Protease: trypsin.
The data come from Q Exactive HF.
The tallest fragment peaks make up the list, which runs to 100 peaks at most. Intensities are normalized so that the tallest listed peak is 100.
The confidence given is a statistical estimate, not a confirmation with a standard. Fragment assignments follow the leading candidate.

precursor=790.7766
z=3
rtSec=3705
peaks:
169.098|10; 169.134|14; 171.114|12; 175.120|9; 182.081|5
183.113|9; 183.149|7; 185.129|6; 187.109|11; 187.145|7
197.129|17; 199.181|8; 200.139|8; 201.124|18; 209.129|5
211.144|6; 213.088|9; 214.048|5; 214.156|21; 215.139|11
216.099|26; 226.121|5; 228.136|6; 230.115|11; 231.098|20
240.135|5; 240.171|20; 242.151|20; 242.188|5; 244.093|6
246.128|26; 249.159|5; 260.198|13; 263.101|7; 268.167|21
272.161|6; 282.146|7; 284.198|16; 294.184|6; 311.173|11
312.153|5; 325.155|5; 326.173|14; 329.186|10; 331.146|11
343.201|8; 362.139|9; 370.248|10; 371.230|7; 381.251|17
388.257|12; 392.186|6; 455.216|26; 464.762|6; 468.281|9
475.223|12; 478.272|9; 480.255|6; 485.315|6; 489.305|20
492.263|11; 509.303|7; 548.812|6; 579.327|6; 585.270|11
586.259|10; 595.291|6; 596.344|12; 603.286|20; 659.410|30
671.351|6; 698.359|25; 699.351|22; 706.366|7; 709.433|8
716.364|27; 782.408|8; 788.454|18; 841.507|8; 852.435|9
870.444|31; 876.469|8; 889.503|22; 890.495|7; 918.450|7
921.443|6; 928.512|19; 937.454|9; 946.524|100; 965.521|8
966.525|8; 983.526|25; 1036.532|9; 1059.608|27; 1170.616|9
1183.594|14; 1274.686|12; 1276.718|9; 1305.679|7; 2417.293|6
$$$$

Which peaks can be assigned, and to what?
internal-GI: 171.11
internal-LS-H2O: 183.11
internal-LP-CO: 183.15
internal-IT-CO: 187.15
internal-IT-H2O: 197.13
internal-LS: 201.12
internal-LP: 211.14
internal-TE-H2O: 213.09
a2: 214.16
internal-IT: 215.14
internal-SQ: 216.10
internal-TQ: 230.12
internal-TE: 231.10
b2: 242.15
y2-H2O: 242.19
y2: 260.20
internal-LPG: 268.17
internal-LGT: 272.16
internal-GIL: 284.20
b3-NH3: 326.17
b3: 343.20
internal-TEM: 362.14
y3-H2O: 370.25
y3-NH3: 371.23
internal-LPGI: 381.25
y3: 388.26
b4-NH3: 455.22
y9-H2O²⁺: 464.76
internal-PGILS: 468.28
internal-ITEM: 475.22
y4: 489.31
b5-H2O: 585.27
b5-NH3: 586.26
internal-PGILSQ: 596.34
b5: 603.29
y6: 659.41
b6-H2O: 698.36
b6: 716.36
y7: 788.45
b8-H2O: 852.44
b8: 870.44
y8: 889.50
y9-H2O: 928.51
y9: 946.52
b9-H2O: 965.52
b9-H2O isotope: 966.53
b9: 983.53
y10: 1059.61

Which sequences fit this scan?
QITEMLPGILSQLGTEGLTQLK, very strong

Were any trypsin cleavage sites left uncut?
None.

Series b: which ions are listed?
b2, b3, b5, b6, b8 and b9.

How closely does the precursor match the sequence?
Theoretical m/z = 790.7698, thus error = +8.6 ppm.

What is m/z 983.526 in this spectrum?
The peak at m/z 983.526 is assigned to b9, which represents the first 9 residues (QITEMLPGI), charge 1+.